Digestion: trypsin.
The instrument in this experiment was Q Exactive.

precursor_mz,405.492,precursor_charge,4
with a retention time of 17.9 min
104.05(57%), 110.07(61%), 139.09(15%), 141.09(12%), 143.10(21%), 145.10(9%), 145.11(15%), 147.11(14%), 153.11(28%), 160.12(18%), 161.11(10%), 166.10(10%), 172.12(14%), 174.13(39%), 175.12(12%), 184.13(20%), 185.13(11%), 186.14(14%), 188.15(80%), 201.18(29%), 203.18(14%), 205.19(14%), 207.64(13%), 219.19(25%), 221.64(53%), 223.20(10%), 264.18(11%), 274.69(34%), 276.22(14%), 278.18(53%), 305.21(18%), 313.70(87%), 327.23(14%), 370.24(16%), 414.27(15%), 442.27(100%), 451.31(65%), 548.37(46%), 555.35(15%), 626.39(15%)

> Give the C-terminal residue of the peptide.
Lysine, i.e. K.

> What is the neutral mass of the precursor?
1617.939 Da. Working: subtract the proton mass 1.00728 from the m/z, then multiply by 4.

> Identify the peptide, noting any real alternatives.
[iTRAQ8plex]-HIALSNMPK[iTRAQ8plex] (0.99)

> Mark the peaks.
mz,ion
451.31,y1
548.37,y2
274.69,y2(2+)
442.27,b1
221.64,b1(2+)
555.35,b2
278.18,b2(2+)
626.39,b3
313.70,b3(2+)
370.24,b4(2+)
414.27,a1
185.13,internal-IA
104.05,imm M
110.07,imm H
305.21,tag ion

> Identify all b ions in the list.
b1, b2, b3 and b4.

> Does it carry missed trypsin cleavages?
Missed cleavages: none.

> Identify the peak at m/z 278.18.
The ion observed at m/z 278.18 is b2(2+). It represents the first 2 residues (HI), charge 2+.